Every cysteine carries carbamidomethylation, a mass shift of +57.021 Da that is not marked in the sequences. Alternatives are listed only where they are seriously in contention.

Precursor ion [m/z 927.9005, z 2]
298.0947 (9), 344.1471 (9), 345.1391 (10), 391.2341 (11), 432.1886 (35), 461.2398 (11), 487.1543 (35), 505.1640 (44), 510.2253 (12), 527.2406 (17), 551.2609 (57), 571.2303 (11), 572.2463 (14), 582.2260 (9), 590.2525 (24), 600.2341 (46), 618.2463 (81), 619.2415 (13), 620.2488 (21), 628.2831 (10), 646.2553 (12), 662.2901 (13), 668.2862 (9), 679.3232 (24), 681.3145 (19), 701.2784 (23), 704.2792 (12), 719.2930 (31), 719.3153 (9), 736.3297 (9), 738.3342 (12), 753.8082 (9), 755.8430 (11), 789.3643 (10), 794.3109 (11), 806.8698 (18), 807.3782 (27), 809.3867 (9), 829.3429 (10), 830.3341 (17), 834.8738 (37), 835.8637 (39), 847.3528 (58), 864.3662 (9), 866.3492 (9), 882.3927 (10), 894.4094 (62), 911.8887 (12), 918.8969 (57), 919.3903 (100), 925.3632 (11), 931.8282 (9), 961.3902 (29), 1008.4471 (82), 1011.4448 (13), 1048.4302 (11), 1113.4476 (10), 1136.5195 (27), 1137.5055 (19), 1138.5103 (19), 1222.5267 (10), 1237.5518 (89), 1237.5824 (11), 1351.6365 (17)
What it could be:
- GEGTCITQNSQQCMLK (confident, 99%)
Modifications: only the fixed ones; Elemental formula: C72H123N23O28S3; Monoisotopic mass: 1853.8070 Da; Mass error: -11.1 ppm; Observed mass: 1853.786 Da
Interpreted peaks: {"919.3903": "precursor-17(2+)", "1237.5518": "y10", "1008.4471": "y8", "618.2463": "b6", "894.4094": "y7", "847.3528": "b8", "551.2609": "y4", "918.8969": "precursor-18(2+)", "600.2341": "b6-18", "505.1640": "b5", "834.8738": "y14(2+)", "487.1543": "b5-18", "432.1886": "int(GTCI)", "719.2930": "b7", "961.3902": "b9", "807.3782": "y6", "1136.5195": "y9", "590.2525": "a6", "679.3232": "y5", "701.2784": "b7-18", "830.3341": "b8-17", "662.2901": "y5-17", "391.2341": "y3", "755.8430": "y12(2+)", "1048.4302": "b10", "345.1391": "b4", "829.3429": "b8-18"}

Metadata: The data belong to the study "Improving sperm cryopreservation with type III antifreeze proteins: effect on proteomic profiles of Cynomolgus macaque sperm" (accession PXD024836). Recorded for this sample: organism: Macaca fascicularis; material: sperm. The proteins were cleaved with trypsin. The peptides were measured on timsTOF Pro.